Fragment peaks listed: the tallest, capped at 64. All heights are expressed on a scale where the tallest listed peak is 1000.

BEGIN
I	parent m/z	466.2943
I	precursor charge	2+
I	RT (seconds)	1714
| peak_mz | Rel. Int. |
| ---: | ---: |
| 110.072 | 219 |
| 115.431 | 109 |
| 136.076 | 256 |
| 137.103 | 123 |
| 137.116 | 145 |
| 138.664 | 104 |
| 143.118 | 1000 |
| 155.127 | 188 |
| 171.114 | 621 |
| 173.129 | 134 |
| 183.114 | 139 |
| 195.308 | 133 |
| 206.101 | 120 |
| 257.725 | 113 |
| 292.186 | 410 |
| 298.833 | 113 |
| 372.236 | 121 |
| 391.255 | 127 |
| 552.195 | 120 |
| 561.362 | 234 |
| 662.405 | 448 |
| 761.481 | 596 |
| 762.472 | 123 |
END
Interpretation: AVVTGLVHK[Label:13C(6)15N(2)] (prob. 99%)
PTMs: a heavy SILAC label on K9; Precursor mass error: -0.2 ppm; Bond coverage: 6 of 8; Source protein: Malonate--CoA ligase ACSF3, mitochondrial (ACSF3, Q4G176); Location: 221-229; Precursor neutral mass: 930.574 Da
Marked peaks: 155.127 y1; 292.186 y2; 391.255 y3; 561.362 y5; 662.405 y6; 761.481 y7; 171.114 b2; 137.116 y1-H2O; 372.236 y7-H2O 2+; 143.118 a2; 110.072 imm(H)

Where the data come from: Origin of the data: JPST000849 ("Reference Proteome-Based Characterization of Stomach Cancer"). This one is from Homo sapiens. Recorded for this sample: strain: MKN-45; material: cells; health: stomach cancer; fraction: fraction 7. Digestion: trypsin. The instrument in this experiment was Q Exactive; ions were fragmented by HCD.